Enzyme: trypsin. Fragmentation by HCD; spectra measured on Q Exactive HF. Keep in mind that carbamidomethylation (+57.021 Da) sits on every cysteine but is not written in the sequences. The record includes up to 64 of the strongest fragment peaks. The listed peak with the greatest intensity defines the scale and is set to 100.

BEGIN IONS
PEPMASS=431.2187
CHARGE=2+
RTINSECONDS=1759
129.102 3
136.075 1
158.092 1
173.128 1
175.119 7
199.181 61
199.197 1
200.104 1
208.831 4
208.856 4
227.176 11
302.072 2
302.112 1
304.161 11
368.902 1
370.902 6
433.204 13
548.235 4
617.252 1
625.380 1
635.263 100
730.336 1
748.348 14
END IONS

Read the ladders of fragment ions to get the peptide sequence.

The precursor is at m/z 431.2187, its charge is 2+, and its neutral mass is 860.423 Da.

Stepping through the y ions from the C-terminus, beginning from water plus a proton (19.018):
y1 175.119: +156.101 = R
y2 304.161: +129.042 = E
y3 433.204: +129.043 = E
y4 548.235: +115.031 = D
y5 635.263: +87.028 = S
y6 748.348: +113.085 = L/I
From the final y ion to the whole peptide (MH+): 113.08 = L/I

Match: LISDEER, calculated mass 860.424 Da. Telling L from I takes more than these masses.

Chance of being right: 0.99
Fragment matches: {"158.092": "y1-NH3", "175.119": "y1", "199.181": "a2", "227.176": "b2", "304.161": "y2", "433.204": "y3", "548.235": "y4", "617.252": "y5-H2O", "635.263": "y5", "730.336": "y6-H2O", "748.348": "y6"}